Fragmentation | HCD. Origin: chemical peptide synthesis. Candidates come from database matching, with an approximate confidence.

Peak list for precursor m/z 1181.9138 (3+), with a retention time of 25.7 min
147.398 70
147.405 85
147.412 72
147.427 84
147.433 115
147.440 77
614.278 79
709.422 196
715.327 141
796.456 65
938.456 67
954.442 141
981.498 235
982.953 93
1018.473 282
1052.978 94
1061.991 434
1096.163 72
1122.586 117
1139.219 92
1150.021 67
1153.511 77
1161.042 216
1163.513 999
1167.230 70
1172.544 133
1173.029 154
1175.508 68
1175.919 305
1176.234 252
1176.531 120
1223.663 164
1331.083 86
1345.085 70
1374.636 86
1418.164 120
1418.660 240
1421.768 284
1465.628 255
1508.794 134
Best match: KPPTPGPEKAEAAAGEESC(cam)GASPTPATSASPPGPTLK - 60%; none of these - 40%
Interpreted peaks:
y7	709.422
y8	796.456
y13	1223.663
y15	1421.768
y16	1508.794
y36 3+	1139.219
b19 2+	954.442
b20 2+	982.953
b21 2+	1018.473
b22 2+	1061.991
b24 2+	1161.042
b29 2+	1374.636
b30 2+	1418.164
b22-H2O 2+	1052.978
parent-H2O 3+	1175.919
parent-NH3 3+	1176.234
b30 2+ M+1	1418.660